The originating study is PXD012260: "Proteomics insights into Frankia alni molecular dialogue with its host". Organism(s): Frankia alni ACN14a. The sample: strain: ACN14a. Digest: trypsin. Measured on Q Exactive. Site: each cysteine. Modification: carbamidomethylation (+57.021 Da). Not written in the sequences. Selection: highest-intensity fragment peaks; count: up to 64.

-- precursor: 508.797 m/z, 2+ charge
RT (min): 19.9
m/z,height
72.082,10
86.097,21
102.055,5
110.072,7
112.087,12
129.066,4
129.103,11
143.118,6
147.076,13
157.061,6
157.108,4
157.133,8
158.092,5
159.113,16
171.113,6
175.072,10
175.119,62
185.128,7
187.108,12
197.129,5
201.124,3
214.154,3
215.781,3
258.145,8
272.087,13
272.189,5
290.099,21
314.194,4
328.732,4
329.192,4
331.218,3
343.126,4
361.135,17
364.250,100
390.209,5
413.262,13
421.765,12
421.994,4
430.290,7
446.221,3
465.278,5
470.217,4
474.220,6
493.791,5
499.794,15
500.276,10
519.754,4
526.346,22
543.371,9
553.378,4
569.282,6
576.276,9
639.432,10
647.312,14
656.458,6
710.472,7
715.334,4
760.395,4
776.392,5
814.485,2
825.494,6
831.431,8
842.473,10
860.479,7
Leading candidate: SSDALIVRR (confidence 99%)
Mods: none
Theoretical neutral mass: 1015.5774 Da
Backbone bonds with an ion: 8 of 8
Observed mass: 1015.579 Da
Stretches of unproven order: none
Fragment annotation:
m/z 175.119: y1
m/z 331.218: y2
m/z 430.290: y3
m/z 543.371: y4
m/z 272.189: y4++
m/z 656.458: y5
m/z 328.732: y5++
m/z 364.250: y6++
m/z 421.765: y7++
m/z 465.278: y8++
m/z 175.072: b2
m/z 290.099: b3
m/z 361.135: b4
m/z 474.220: b5
m/z 842.473: b8
m/z 157.108: y1-H2O
m/z 158.092: y1-NH3
m/z 314.194: y2-NH3
m/z 413.262: y3-NH3
m/z 526.346: y4-NH3
m/z 639.432: y5-NH3
m/z 710.472: y6-NH3
m/z 825.494: y7-NH3
m/z 157.061: b2-H2O
m/z 272.087: b3-H2O
m/z 343.126: b4-H2O
m/z 147.076: a2
m/z 499.794: prec-H2O++
m/z 500.276: prec-NH3++
m/z 157.133: int. AL-CO
m/z 185.128: int. AL
m/z 72.082: imm. V
m/z 86.097: imm. L/I
m/z 112.087: imm. R-NH3